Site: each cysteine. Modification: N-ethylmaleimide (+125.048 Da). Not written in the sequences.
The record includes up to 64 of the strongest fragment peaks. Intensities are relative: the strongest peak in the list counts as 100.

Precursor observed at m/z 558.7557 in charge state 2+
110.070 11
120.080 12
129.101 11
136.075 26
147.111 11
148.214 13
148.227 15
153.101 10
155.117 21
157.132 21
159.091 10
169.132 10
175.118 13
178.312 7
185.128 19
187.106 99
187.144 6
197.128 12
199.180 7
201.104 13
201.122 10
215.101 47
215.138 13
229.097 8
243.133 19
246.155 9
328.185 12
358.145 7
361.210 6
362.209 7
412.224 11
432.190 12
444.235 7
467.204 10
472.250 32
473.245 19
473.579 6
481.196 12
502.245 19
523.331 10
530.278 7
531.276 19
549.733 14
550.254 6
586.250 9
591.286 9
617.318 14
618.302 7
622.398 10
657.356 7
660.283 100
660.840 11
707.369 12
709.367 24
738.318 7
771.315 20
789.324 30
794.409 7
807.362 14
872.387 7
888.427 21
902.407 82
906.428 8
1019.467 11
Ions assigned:
ion	m/z
y(5)	660.283
a(2)	187.106
y(7)	902.407
b(2)	215.101
y(6)	789.324
y(6)-18	771.315
y(3)	432.190
b(3)	328.185
y(1)-18	129.101
y(1)	147.111
y(2)-17	358.145
ID: DVLEPMGCK
Confidence: 98%
Lower-ranked matches: nothing close
Monoisotopic mass: 1115.4991 Da
Intensity explained: 40%
Backbone bonds with an ion: 5 of 8
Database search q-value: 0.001
Neutral mass: 1115.497 Da
Order not shown by the fragments: D1-V2, P5-M6, G7-C8

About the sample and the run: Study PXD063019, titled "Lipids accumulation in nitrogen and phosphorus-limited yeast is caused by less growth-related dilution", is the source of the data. The study's record names Yarrowia lipolytica and Rhodotorula toruloides. The peptides come from proteins digested with trypsin. For these spectra the fragmentation method was HCD.